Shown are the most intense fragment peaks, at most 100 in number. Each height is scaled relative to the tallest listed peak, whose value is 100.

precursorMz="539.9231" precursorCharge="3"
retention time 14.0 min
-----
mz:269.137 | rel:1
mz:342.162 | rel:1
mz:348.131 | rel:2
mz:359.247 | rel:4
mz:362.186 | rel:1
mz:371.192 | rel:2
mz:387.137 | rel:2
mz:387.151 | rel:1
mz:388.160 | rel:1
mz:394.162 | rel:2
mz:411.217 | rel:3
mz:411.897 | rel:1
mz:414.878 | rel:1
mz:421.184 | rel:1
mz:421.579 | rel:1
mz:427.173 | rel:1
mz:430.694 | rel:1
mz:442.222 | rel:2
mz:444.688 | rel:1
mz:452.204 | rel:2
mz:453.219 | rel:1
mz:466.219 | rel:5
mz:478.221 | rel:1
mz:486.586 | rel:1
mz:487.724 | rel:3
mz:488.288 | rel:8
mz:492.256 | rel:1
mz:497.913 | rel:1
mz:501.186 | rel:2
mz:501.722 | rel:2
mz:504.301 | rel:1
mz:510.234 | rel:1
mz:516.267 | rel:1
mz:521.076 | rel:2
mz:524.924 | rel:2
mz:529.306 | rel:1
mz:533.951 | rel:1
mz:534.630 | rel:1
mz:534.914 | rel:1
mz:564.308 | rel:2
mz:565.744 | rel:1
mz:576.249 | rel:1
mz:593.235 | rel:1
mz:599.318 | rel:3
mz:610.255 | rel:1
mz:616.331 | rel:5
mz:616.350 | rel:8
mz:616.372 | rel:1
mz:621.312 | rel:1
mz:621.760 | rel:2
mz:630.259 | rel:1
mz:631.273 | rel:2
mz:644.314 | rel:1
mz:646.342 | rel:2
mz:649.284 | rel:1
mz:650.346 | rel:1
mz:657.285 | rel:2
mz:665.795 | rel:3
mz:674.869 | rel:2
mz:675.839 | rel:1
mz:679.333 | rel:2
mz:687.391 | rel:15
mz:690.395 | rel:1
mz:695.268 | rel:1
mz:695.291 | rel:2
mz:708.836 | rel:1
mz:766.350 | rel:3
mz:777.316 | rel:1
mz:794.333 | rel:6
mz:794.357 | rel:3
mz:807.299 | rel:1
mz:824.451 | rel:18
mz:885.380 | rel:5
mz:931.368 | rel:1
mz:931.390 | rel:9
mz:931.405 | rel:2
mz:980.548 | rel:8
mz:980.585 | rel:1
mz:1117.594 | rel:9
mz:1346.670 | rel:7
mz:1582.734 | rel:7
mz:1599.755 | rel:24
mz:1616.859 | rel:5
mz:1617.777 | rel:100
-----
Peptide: C[+39.9949]KDNHGVHAQEALR, probability 75%
Precursor neutral mass: 1616.747 Da
Annotation:
parent	1617.78
y7	824.45
y6	687.39
y10	1117.59
b8	931.39
y5	616.35
y9	980.55
y4	488.29
y12	1346.67
b7	794.33
y11²⁺	616.33
y3	359.25
y5-NH3	599.32
b12²⁺	665.80
y11³⁺	411.22
b6²⁺	348.13
b9²⁺	501.72
b3	387.14
b4	501.19
b11-NH3²⁺	621.76
b12-NH3²⁺	657.29
b6	695.27
b11²⁺	630.26
b7-NH3	777.32
b10²⁺	565.74

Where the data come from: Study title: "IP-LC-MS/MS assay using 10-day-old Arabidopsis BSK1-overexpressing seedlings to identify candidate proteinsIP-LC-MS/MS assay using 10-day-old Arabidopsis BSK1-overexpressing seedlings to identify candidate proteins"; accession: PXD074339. The sample derives from Arabidopsis thaliana. The protease used was trypsin. Instrument and fragmentation method: timsTOF Pro, CID.